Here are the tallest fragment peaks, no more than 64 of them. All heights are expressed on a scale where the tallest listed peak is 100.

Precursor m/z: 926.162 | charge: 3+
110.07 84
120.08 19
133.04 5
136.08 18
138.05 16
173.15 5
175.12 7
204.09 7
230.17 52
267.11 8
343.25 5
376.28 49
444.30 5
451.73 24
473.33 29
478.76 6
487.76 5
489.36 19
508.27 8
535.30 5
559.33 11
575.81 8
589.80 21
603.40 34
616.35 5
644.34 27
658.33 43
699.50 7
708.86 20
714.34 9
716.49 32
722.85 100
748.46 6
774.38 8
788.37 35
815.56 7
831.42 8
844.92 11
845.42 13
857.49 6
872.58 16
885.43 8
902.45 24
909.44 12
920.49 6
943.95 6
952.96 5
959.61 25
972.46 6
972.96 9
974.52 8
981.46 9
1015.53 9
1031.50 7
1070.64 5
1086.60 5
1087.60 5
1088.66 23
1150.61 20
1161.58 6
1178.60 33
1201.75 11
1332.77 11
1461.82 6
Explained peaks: 376.28 (y1) | 489.36 (y2) | 603.40 (y3) | 716.49 (y4) | 815.56 (y5) | 872.58 (y6) | 959.61 (y7) | 1088.66 (y8) | 1201.75 (y9) | 1332.77 (y10) | 1461.82 (y11) | 902.45 (b6) | 451.73 (b6²⁺) | 508.27 (b7²⁺) | 1178.60 (b8) | 589.80 (b8²⁺) | 658.33 (b9²⁺) | 722.85 (b10²⁺) | 788.37 (b11²⁺) | 844.92 (b12²⁺) | 909.44 (b13²⁺) | 952.96 (b14²⁺) | 981.46 (b15²⁺) | 1070.64 (y8-H2O) | 885.43 (b6-NH3) | 1161.58 (b8-NH3) | 714.34 (b10-NH3²⁺) | 943.95 (b14-H2O²⁺) | 972.46 (b15-H2O²⁺) | 972.96 (b15-NH3²⁺) | 1150.61 (a8) | 920.49 (p-NH3³⁺) | 267.11 (internal HE) | 110.07 (H immonium) | 136.08 (Y immonium) | 230.17 (cleaved tag) | 845.42 (b12²⁺ M+1)
Match: [+229.1629]-TREGNDLYHEMIESGVINLK[+229.1629] [99%]
Mods: a TMT 6/10/11-plex tag on the N-terminus and a TMT 6/10/11-plex tag on K20; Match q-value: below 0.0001; Measured neutral mass: 2775.464 Da; Order not fixed by the main ion series: T1-D6

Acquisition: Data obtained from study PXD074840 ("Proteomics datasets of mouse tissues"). Organism(s): Mus musculus. Sample conditions: strain: C57BL/6N; sex: male and female mixed in TMT set. Enzyme used for proteolysis: trypsin. How were the spectra acquired? On Orbitrap Exploris 240, using HCD.